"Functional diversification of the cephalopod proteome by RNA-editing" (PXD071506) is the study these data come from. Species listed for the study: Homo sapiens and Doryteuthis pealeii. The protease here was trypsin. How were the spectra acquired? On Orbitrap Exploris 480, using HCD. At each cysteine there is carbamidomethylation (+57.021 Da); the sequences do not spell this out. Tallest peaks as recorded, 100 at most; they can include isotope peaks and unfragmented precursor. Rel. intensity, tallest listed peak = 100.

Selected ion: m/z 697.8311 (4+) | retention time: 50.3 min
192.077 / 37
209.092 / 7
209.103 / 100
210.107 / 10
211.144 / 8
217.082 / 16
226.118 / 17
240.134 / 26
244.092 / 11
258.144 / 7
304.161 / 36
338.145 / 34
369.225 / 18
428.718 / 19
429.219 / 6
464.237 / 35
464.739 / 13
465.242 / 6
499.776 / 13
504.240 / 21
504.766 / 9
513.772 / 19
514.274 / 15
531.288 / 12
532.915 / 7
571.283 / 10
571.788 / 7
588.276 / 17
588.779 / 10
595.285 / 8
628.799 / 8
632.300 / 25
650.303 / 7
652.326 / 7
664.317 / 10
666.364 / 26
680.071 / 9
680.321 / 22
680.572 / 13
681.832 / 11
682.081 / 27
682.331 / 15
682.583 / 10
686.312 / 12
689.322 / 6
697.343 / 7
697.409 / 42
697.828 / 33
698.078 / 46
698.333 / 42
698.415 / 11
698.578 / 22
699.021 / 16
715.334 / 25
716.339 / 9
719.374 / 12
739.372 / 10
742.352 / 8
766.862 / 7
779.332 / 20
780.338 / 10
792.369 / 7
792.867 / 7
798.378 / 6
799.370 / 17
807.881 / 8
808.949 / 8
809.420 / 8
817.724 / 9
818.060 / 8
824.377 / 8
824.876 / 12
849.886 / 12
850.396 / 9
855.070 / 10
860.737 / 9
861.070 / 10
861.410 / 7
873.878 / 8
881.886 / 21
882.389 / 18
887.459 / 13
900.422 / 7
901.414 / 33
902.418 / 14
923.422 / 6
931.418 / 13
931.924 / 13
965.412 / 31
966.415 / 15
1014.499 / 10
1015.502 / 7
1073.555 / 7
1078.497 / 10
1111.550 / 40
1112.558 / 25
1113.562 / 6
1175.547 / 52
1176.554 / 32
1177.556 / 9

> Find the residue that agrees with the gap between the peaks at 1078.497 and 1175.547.
The two peaks differ by 97.050; this matches proline (P), residue mass 97.053.

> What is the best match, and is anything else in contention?
AHEKEFGKVDDDNKPIWM[+15.9949]QAEER (99%)

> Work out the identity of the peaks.
209.103,b2+
210.107,b2+ iso1
211.144,int(PI)
240.134,int(EK-H2O)
258.144,int(EK)
304.161,y2+
338.145,b3+
464.237,b8++
464.739,b8++ iso1
465.242,b8++ iso2
504.240,y4+
504.766,b9-H2O++
513.772,b9++
514.274,b9++ iso1
571.283,b10++
571.788,b10++ iso1
588.276,y9++
588.779,y9++ iso1
595.285,b5+
628.799,b11++
632.300,y5+
652.326,y10++
680.071,y22++++
680.321,y22++++ iso1
680.572,y22++++ iso2
681.832,p-CH4SO++++
682.081,p-CH4SO++++ iso1
682.331,p-CH4SO++++ iso2
682.583,p-CH4SO++++ iso3
686.312,b12++
697.828,p++++
698.078,p++++ iso1
698.333,p++++ iso2
698.578,p++++ iso3
715.334,y6-CH4SO+
716.339,y6-CH4SO+ iso1
742.352,b6+
766.862,y12++
779.332,y6+
780.338,y6+ iso1
798.378,b14-H2O++
799.370,b7+
817.724,y20+++
818.060,y20+++ iso1
824.377,y13++
824.876,y13++ iso1
849.886,y14-CH4SO++
860.737,y21+++
861.070,y21+++ iso1
861.410,y21+++ iso2
881.886,y14++
882.389,y14++ iso1
901.414,y7-CH4SO+
902.418,y7-CH4SO+ iso1
931.418,y15++
931.924,y15++ iso1
965.412,y7+
966.415,y7+ iso1
1014.499,y8-CH4SO+
1015.502,y8-CH4SO+ iso1
1078.497,y8+
1111.550,y9-CH4SO+
1112.558,y9-CH4SO+ iso1
1113.562,y9-CH4SO+ iso2
1175.547,y9+
1176.554,y9+ iso1
1177.556,y9+ iso2